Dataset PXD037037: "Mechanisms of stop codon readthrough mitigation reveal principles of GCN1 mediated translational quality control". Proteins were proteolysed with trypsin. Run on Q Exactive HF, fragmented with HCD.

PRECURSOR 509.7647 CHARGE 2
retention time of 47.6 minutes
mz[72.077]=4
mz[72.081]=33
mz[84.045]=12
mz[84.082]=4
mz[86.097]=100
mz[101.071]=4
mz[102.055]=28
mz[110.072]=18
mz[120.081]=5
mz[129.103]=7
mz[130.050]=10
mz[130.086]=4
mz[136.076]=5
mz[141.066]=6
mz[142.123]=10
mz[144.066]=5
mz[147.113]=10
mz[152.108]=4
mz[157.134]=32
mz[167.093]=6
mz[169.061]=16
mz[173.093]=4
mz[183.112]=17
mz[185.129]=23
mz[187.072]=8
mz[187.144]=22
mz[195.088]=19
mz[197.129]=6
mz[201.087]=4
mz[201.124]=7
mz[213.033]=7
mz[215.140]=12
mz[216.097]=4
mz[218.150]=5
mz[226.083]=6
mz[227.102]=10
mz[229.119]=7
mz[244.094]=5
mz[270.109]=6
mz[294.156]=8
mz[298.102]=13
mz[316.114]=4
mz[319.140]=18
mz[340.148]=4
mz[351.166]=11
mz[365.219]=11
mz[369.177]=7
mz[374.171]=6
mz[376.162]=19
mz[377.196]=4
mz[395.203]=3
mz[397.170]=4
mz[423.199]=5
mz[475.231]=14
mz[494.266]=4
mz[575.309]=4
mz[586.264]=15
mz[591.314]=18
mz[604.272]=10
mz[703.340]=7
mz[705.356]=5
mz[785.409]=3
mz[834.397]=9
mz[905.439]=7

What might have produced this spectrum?
LAENPEFAK
Conf.: 0.99

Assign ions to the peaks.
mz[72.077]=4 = ?
mz[72.081]=33 = ?
mz[84.045]=12 = immonium E-H2O
mz[84.082]=4 = immonium K-NH3
mz[86.097]=100 = immonium L/I
mz[101.071]=4 = ?
mz[102.055]=28 = immonium E
mz[110.072]=18 = ?
mz[120.081]=5 = immonium F
mz[129.103]=7 = y1-H2O
mz[130.050]=10 = ?
mz[130.086]=4 = y1-NH3
mz[136.076]=5 = ?
mz[141.066]=6 = ?
mz[142.123]=10 = ?
mz[144.066]=5 = ?
mz[147.113]=10 = y1
mz[152.108]=4 = ?
mz[157.134]=32 = a2
mz[167.093]=6 = ?
mz[169.061]=16 = ?
mz[173.093]=4 = ?
mz[183.112]=17 = ?
mz[185.129]=23 = b2
mz[187.072]=8 = ?
mz[187.144]=22 = ?
mz[195.088]=19 = ?
mz[197.129]=6 = ?
mz[201.087]=4 = ?
mz[201.124]=7 = y2-NH3
mz[213.033]=7 = ?
mz[215.140]=12 = ?
mz[216.097]=4 = ?
mz[218.150]=5 = y2
mz[226.083]=6 = ?
mz[227.102]=10 = ?
mz[229.119]=7 = ?
mz[244.094]=5 = ?
mz[270.109]=6 = ?
mz[294.156]=8 = ?
mz[298.102]=13 = ?
mz[316.114]=4 = ?
mz[319.140]=18 = ?
mz[340.148]=4 = ?
mz[351.166]=11 = ?
mz[365.219]=11 = y3
mz[369.177]=7 = ?
mz[374.171]=6 = int PEF
mz[376.162]=19 = ?
mz[377.196]=4 = ?
mz[395.203]=3 = ?
mz[397.170]=4 = ?
mz[423.199]=5 = ?
mz[475.231]=14 = ?
mz[494.266]=4 = y4
mz[575.309]=4 = ?
mz[586.264]=15 = ?
mz[591.314]=18 = y5
mz[604.272]=10 = ?
mz[703.340]=7 = ?
mz[705.356]=5 = y6
mz[785.409]=3 = ?
mz[834.397]=9 = y7
mz[905.439]=7 = y8

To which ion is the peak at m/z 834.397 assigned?
m/z 834.397: y7, the last 7 residues (ENPEFAK), charge 1+.

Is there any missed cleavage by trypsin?
Zero missed sites.